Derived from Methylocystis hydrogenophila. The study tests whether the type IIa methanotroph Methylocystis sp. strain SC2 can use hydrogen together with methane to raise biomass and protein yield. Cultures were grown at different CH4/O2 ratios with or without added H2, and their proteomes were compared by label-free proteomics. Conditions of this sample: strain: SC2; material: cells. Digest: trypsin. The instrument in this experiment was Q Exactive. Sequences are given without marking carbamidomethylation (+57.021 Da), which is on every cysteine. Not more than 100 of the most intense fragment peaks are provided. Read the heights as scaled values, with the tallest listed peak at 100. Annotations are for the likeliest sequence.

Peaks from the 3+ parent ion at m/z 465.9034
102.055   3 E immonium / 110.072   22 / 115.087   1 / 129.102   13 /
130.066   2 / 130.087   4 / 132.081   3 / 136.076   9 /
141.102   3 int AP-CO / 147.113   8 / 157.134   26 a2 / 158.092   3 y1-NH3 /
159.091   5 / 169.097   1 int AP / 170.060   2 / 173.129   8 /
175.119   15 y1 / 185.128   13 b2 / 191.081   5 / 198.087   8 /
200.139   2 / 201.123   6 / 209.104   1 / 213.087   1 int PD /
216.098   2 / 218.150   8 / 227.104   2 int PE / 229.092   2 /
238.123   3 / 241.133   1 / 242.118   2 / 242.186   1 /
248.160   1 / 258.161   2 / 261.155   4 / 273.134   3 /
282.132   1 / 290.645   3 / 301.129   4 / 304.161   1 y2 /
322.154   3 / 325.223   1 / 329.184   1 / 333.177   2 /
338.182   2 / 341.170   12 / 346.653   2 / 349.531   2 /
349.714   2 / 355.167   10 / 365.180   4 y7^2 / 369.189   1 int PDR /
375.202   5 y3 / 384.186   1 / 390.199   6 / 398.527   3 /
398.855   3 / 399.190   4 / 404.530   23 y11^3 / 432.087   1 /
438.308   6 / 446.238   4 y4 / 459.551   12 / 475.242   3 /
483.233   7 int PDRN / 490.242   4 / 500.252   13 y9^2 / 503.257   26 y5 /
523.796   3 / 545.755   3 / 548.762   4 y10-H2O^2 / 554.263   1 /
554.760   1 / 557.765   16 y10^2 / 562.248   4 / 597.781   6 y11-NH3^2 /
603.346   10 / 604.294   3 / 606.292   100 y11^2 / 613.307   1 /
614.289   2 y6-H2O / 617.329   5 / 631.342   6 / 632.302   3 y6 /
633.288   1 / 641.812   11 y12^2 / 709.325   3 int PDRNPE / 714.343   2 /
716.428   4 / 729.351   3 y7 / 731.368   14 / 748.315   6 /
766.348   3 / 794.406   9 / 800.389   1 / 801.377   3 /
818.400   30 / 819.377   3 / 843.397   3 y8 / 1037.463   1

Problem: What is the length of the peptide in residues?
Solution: It has 13 residues.

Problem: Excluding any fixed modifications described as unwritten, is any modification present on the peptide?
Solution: Negative.

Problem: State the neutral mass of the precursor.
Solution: In daltons, 1394.688, from (m/z − 1.00728) × 3.

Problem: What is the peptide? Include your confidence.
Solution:
1) LAPDRNPEGAAER [almost certain]
Apparently also in the isolation window: ISNNLGDAK, charge 2, m/z 466.25; its peaks: 147.113 = y1 | 201.123 = b2 | 218.150 = y2 | 333.177 = y3 | 390.199 = y4 | 617.329 = y6 | 714.343 = b7 | 731.368 = y7 | 818.400 = y8